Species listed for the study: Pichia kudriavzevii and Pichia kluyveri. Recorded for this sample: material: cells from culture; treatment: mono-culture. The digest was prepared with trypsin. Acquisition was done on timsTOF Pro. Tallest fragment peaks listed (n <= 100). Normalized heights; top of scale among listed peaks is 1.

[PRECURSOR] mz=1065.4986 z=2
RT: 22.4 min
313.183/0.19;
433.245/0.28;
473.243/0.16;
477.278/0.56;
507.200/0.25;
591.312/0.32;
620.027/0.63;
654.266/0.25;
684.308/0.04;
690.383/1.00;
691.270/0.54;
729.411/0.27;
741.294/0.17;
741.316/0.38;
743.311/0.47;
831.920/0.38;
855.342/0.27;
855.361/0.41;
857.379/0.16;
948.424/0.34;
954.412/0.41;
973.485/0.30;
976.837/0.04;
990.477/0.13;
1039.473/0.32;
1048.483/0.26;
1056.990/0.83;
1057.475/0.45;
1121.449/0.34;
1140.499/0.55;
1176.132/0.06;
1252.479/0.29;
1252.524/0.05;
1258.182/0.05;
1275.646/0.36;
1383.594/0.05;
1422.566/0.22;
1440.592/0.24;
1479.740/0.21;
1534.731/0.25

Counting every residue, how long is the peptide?
The peptide is 19 residues long.

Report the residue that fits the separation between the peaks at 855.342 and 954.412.
The residue mass of valine (V) is 99.068, which matches the gap of 99.070.

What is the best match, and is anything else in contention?
IYTVNVGNEWVNSGTYDAQ
Conf.: 99%

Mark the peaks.
477.278  b4
591.312  b5
654.266  y6
690.383  b6
741.294  y7
855.342  y8
954.412  y9
990.477  b9
1056.990  prec-NH3 2+
1140.499  y10
1252.524  y11-NH3
1275.646  b11
1383.594  y12
1422.566  y13-H2O
1440.592  y13

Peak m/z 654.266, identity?
Ion y6 is the peak at m/z 654.266: the last 6 residues (GTYDAQ), charge 1+.